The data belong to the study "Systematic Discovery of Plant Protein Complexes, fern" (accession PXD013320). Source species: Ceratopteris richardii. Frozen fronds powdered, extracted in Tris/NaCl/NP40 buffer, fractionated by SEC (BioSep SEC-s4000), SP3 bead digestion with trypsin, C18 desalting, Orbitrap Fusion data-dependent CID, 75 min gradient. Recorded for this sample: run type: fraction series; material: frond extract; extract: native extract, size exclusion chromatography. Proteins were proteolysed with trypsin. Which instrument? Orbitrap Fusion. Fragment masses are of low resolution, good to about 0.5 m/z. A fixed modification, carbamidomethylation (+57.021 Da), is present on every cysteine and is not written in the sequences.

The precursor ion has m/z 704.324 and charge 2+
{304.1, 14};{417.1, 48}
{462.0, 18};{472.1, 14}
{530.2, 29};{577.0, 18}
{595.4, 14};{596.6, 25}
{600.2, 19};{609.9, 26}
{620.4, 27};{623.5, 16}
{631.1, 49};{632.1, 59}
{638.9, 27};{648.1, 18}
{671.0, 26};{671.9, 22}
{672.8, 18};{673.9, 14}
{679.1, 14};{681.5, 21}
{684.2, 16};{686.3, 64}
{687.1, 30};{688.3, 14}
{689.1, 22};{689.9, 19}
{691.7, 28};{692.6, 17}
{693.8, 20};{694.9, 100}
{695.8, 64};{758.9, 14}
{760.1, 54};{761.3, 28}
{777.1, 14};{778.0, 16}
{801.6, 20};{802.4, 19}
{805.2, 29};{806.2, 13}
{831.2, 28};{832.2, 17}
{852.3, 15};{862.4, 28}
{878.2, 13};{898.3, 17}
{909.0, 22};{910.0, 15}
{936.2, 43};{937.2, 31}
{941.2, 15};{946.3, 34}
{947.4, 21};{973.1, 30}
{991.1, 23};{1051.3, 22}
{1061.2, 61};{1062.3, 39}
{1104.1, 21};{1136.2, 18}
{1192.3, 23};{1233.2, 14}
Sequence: GSAMDDAETILER
Confidence: 99%
Bonds covered: 11 of 12 | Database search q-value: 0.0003 | Organism: Ceratopteris richardii | Precursor neutral mass: 1406.633 Da | Stretches of unproven order: G1-S2
Annotation:
{304.1, 14} "y2";{417.1, 48} "y3"
{462.0, 18} "b5";{472.1, 14} "?"
{530.2, 29} "y4";{577.0, 18} "b6"
{595.4, 14} "?";{596.6, 25} "y10++"
{600.2, 19} "?";{609.9, 26} "?"
{620.4, 27} "?";{623.5, 16} "?"
{631.1, 49} "y5";{632.1, 59} "y11++"
{638.9, 27} "?";{648.1, 18} "b7"
{671.0, 26} "?";{671.9, 22} "?"
{672.8, 18} "?";{673.9, 14} "?"
{679.1, 14} "?";{681.5, 21} "?"
{684.2, 16} "?";{686.3, 64} "?"
{687.1, 30} "?";{688.3, 14} "?"
{689.1, 22} "?";{689.9, 19} "?"
{691.7, 28} "?";{692.6, 17} "?"
{693.8, 20} "?";{694.9, 100} "p-H2O++"
{695.8, 64} "?";{758.9, 14} "?"
{760.1, 54} "y6";{761.3, 28} "?"
{777.1, 14} "b8";{778.0, 16} "?"
{801.6, 20} "?";{802.4, 19} "?"
{805.2, 29} "?";{806.2, 13} "?"
{831.2, 28} "y7";{832.2, 17} "y7 M+1"
{852.3, 15} "?";{862.4, 28} "?"
{878.2, 13} "b9";{898.3, 17} "?"
{909.0, 22} "?";{910.0, 15} "?"
{936.2, 43} "?";{937.2, 31} "?"
{941.2, 15} "?";{946.3, 34} "y8"
{947.4, 21} "y8 M+1";{973.1, 30} "b10-H2O"
{991.1, 23} "b10";{1051.3, 22} "?"
{1061.2, 61} "y9";{1062.3, 39} "y9 M+1"
{1104.1, 21} "b11";{1136.2, 18} "?"
{1192.3, 23} "y10";{1233.2, 14} "b12"